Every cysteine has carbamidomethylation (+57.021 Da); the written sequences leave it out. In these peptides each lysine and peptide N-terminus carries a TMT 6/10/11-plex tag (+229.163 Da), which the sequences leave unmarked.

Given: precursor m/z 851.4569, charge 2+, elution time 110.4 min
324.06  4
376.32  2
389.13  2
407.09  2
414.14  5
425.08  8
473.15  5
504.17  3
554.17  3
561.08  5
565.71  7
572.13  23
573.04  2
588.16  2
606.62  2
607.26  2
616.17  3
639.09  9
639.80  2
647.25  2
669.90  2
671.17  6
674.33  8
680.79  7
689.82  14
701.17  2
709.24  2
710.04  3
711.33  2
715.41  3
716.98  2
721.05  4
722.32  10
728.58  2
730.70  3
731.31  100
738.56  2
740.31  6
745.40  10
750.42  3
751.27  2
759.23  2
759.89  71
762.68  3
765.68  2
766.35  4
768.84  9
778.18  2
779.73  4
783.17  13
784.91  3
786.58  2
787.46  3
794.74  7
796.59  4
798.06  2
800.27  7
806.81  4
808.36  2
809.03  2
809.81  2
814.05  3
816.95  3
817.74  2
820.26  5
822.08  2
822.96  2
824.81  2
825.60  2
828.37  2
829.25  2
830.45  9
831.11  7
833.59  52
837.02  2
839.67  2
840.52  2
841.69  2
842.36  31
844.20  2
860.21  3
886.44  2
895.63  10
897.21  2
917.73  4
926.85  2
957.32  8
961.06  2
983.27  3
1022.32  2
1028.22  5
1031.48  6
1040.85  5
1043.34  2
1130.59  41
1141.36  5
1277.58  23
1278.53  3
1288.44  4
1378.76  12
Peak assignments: y3 at 324.06; b2 at 414.14; y4 at 425.08; y5-H2O at 554.17; y5 at 572.13; y5 isotope at 573.04; y6 at 671.17; b4 at 674.33; b5 at 745.40; y9 at 957.32; b8 at 1031.48; b9 at 1130.59; y11 at 1141.36; b10 at 1277.58; b10 isotope at 1278.53; y12 at 1288.44; b11 at 1378.76
Possible peptides:
#1 AIFLADGNVFTTGF, 99%
Formula: C78[13C]4H121N16[15N]O22; Mass error: +0.9 ppm; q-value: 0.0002; Protein match: Coronin-1C (Coro1c, Q9WUM4); Location: 224-237; Taxon: Mus musculus; Residues whose order the peaks leave open: A1-I2, D6-N8, T12-F14

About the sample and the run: The sample analysed here came from Mus musculus. Proteins were cut into peptides with trypsin. Fragmentation by CID. Fragment masses are of low resolution, good to about 0.5 m/z.